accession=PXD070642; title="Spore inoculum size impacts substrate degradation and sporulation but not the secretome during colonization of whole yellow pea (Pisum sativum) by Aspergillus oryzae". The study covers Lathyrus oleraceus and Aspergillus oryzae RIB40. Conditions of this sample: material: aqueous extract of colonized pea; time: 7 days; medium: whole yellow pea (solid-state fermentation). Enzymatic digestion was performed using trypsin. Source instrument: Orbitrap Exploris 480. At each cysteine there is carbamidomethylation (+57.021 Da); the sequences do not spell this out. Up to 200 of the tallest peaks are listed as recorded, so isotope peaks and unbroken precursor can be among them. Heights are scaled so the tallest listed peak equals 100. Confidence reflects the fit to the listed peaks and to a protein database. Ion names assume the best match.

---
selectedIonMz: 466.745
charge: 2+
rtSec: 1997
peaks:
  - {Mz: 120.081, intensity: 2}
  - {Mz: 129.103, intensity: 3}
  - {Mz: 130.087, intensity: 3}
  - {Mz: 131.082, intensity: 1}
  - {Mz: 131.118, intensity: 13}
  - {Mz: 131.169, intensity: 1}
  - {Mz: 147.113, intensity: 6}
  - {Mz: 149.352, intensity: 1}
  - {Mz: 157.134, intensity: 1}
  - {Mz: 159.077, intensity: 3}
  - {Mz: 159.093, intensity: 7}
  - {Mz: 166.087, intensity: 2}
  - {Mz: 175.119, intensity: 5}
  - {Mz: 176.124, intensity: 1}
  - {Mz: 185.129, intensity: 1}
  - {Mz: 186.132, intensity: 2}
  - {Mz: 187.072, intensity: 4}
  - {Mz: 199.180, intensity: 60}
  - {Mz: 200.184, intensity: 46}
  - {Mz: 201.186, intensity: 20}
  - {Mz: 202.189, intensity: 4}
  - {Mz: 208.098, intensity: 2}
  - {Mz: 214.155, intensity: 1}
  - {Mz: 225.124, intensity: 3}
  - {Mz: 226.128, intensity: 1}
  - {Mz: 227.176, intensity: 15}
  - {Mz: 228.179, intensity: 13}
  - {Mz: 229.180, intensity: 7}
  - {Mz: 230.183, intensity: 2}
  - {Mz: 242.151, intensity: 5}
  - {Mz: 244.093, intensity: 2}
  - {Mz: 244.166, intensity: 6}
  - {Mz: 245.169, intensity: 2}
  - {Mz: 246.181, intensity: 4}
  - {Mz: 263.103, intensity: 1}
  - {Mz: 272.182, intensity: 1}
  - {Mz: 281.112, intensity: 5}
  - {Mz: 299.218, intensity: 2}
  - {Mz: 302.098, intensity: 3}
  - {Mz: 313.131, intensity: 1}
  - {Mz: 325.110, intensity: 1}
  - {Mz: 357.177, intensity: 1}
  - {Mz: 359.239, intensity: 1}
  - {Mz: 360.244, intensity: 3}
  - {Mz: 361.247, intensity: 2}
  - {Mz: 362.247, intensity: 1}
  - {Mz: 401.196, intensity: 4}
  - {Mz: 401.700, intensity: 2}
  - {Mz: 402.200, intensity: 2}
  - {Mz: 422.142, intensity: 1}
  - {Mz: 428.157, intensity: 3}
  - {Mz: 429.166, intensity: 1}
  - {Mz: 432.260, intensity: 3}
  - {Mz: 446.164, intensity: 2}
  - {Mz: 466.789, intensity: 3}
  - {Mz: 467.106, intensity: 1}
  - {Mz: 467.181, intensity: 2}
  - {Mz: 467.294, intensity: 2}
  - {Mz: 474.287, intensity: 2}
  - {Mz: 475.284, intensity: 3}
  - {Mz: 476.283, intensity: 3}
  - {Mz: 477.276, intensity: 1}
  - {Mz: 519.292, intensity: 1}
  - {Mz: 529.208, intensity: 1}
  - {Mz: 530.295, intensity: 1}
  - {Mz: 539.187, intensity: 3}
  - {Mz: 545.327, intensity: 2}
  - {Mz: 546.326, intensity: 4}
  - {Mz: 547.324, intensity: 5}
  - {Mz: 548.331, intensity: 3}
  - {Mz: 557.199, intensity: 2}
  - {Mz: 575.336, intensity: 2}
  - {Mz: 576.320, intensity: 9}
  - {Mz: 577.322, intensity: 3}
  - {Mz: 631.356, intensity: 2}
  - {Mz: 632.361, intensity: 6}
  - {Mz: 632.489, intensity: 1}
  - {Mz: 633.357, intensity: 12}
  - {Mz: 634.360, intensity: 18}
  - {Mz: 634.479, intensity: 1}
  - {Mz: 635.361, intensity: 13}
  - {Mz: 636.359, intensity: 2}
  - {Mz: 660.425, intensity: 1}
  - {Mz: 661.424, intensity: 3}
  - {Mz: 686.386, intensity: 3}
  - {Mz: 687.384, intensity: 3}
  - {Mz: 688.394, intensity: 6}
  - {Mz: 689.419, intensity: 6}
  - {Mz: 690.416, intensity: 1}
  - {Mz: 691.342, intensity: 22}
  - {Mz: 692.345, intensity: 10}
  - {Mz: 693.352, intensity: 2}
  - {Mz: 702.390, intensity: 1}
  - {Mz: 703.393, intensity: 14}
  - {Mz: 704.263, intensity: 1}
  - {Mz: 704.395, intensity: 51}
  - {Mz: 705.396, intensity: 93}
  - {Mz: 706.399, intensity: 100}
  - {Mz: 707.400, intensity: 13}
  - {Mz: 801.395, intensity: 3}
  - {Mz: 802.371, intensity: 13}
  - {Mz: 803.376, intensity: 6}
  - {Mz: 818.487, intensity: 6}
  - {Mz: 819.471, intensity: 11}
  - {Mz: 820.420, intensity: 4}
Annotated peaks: [(691.342, "y6+"), (802.371, "y7-NH3+"), (692.345, "y6+ isotope"), (576.320, "y5+"), (159.093, "Imm-W"), (803.376, "y7-NH3+ isotope"), (147.113, "y1+"), (242.151, "b2+"), (401.196, "y7-H2O++"), (246.181, "y2+"), (225.124, "b2-NH3+"), (577.322, "y5+ isotope"), (129.103, "y1-H2O+"), (130.087, "y1-NH3+"), (801.395, "y7-H2O+"), (432.260, "y3+"), (693.352, "y6+ 2nd isotope"), (401.700, "y7-H2O++ isotope"), (402.200, "y7-H2O++ 2nd isotope"), (357.177, "b3+"), (519.292, "y4+"), (214.155, "a2+"), (226.128, "b2-NH3+ isotope")]
Putative IDs:
1) IQDGSWVK [90%]
Mods: none
Monoisotopic mass: 931.4763 Da
Matched intensity: 15%
Cleavages seen: 6 of 7
Source protein: DNA, SC102 (AO090102000564, Q2UA33)
Observed mass: 931.475 Da
Order taken from the database: I1-Q2